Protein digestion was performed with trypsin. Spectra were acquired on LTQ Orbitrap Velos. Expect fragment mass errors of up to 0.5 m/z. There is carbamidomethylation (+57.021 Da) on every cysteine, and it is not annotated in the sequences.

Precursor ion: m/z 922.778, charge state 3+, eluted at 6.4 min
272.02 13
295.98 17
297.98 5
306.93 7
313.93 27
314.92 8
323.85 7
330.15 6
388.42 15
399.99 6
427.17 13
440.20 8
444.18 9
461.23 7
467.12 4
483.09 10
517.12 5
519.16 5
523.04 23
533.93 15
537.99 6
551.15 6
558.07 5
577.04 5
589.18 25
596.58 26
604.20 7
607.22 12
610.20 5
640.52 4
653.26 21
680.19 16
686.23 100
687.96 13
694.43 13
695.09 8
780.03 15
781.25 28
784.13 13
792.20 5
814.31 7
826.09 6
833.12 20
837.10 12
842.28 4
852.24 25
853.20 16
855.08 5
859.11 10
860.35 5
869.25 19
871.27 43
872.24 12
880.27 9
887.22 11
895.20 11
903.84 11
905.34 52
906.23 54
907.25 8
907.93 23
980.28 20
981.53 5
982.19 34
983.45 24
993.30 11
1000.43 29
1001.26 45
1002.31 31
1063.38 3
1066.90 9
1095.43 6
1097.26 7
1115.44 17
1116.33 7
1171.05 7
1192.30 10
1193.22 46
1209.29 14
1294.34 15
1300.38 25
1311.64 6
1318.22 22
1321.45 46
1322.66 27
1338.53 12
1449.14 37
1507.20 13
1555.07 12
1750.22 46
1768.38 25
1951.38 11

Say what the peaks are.
686.23: y6
871.27: y8
1000.43: y9
781.25: b7-NH3
313.93: b3
1300.38: y12
852.24: b8-NH3
589.18: y5
523.04: b5-NH3
980.28: b9-NH3
869.25: b8
295.98: b3-H2O
1115.44: y10
853.20: b8-NH3 M+1
872.24: y8 M+1
837.10: y15(2+)
1338.53: b12
1192.30: b11-NH3
880.27: y24(3+)
814.31: y7
1116.33: y10 M+1
1097.26: y10-H2O
826.09: b15(2+)
551.15: b15(3+)

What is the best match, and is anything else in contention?
1. QGKPEEEAKPDEQGQDEGKPEKQGK [almost certain, 99%]

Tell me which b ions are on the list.
b3, b8, b12 and b15.

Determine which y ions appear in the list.
y5, y6, y7, y8, y9, y10, y12, y15 and y24.

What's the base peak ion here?
The peak at m/z 686.23 is assigned to y6, which represents the last 6 residues (PEKQGK), charge 1+.

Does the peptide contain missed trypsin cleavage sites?
1 skipped, after K22.